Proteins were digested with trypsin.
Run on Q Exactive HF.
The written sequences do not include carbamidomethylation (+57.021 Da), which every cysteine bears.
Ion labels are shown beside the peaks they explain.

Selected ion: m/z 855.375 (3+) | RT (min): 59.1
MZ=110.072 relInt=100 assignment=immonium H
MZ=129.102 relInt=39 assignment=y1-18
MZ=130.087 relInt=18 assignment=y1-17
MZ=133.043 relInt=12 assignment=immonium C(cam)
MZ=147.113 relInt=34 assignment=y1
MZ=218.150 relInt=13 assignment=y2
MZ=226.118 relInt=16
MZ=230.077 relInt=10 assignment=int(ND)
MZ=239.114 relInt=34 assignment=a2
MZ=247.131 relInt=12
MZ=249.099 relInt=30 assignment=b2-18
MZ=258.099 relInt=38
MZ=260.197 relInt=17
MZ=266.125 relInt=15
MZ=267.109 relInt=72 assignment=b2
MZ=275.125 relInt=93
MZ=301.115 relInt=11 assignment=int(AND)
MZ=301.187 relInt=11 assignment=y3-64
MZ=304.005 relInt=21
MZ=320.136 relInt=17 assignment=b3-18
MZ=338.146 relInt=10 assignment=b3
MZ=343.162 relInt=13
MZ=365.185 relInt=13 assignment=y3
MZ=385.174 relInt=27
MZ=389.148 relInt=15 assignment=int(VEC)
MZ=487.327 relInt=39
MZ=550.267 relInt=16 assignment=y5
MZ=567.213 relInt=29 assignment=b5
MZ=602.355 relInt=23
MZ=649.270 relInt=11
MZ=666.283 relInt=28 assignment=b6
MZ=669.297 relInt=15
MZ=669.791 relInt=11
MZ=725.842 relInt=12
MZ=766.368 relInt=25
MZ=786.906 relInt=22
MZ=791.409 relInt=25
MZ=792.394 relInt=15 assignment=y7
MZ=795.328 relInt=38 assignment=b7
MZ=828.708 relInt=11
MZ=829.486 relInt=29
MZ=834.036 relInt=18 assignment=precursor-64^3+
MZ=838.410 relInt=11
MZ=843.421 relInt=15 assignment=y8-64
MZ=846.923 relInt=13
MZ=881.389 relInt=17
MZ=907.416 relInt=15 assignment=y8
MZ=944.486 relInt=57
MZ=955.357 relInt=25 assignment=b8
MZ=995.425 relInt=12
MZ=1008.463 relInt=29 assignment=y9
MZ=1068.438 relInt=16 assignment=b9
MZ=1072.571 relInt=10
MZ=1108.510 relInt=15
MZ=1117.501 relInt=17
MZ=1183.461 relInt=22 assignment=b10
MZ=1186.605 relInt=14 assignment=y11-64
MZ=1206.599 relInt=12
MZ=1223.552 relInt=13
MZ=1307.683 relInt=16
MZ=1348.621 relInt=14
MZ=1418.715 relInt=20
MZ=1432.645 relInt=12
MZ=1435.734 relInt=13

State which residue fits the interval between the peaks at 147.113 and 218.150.
The gap amounts to 71.037; the matching residue is alanine (A) at residue mass 71.037.

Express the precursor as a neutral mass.
First m/z − 1.00728, then × 3: 2563.103 Da.

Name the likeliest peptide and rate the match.
HEANDVECIDMNKTDELGQM(ox)AK
Certainty: 99%

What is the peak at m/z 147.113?
m/z 147.113 is identified as y1, representing the last residue (K), charge 1+.